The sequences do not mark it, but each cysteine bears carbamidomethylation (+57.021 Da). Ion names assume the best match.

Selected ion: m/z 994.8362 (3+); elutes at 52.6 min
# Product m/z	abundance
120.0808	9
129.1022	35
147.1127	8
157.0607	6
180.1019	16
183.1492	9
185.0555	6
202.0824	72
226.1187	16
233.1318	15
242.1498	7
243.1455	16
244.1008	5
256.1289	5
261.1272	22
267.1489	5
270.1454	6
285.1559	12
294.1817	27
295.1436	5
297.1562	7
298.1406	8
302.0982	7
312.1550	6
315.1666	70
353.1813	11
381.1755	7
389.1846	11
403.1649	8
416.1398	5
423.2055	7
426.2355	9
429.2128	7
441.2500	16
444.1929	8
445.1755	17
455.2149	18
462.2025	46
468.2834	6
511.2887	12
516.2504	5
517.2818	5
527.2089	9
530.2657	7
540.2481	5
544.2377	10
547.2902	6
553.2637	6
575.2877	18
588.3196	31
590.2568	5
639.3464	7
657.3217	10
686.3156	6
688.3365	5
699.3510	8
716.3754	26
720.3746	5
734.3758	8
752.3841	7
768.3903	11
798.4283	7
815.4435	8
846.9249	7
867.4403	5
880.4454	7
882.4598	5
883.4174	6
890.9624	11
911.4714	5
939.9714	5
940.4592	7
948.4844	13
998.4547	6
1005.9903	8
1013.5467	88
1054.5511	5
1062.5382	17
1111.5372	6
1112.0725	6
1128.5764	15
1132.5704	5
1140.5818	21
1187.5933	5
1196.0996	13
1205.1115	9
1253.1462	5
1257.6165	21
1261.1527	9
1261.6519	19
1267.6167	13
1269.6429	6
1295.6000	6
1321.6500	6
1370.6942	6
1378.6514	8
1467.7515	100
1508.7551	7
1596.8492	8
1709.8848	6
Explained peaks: 147.11: y1, 294.18: y2, 441.25: y3, 588.32: y4, 716.38: y5, 815.44: y6, 1013.55: y8, 1128.58: y9, 1257.62: y10, 1370.69: y11, 1467.75: y12, 734.38: y12(2+), 798.43: y13(2+), 1709.88: y14, 890.96: y15(2+), 948.48: y16(2+), 1005.99: y17(2+), 1062.54: y18(2+), 1112.07: y19(2+), 1140.58: y20(2+), 1261.15: y22(2+), 202.08: b2, 315.17: b3, 462.20: b4, 575.29: b5, 129.10: y1-18, 699.35: y5-17, 1111.54: y9-17, 882.46: y15-17(2+), 939.97: y16-17(2+), 1196.10: y21-17(2+), 185.06: b2-17, 297.16: b3-18, 298.14: b3-17, 444.19: b4-18, 445.18: b4-17, 511.29: b5-64, 639.35: b6-64, 686.32: b6-17, 547.29: a5, 233.13: int LM(ox)-28, 242.15: int LQ, 243.15: int NK, 261.13: int LM(ox), 267.15: int FF-28, 285.16: int QGV, 295.14: int FF, 302.10: int DN(deam)A, 389.18: int M(ox)LQ, 416.14: int DN(deam)AN, 423.21: int QFF, 426.24: int PTVQ, 429.21: int N(deam)ANK, 455.21: int PIED, 468.28: int KPIE, 720.37: int PTVQFF, 120.08: immonium F, 1261.65: y22(2+) isotope
Rank 1: SNLM(ox)LQGVIDN(deam)ANKPIEDPTVQFFFK (confidence 90%); alternatively SNLM(ox)LQGVIDNAN(deam)KPIEDPTVQFFFK (confidence 10%)
PTMs: oxidation on M4 and deamidation on N11; Monoisotopic mass: 2981.4845 Da; Precursor error: +0.8 ppm; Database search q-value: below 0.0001; Observed mass: 2981.487 Da; Order not fixed by the main ion series: S1-N2, P19-T20

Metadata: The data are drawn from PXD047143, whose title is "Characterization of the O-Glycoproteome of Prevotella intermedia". Organism: Prevotella intermedia ATCC 25611 = DSM 20706. Conditions of this sample: strain: ATCC 25611. The protease here was trypsin. Source instrument: Orbitrap Fusion Lumos.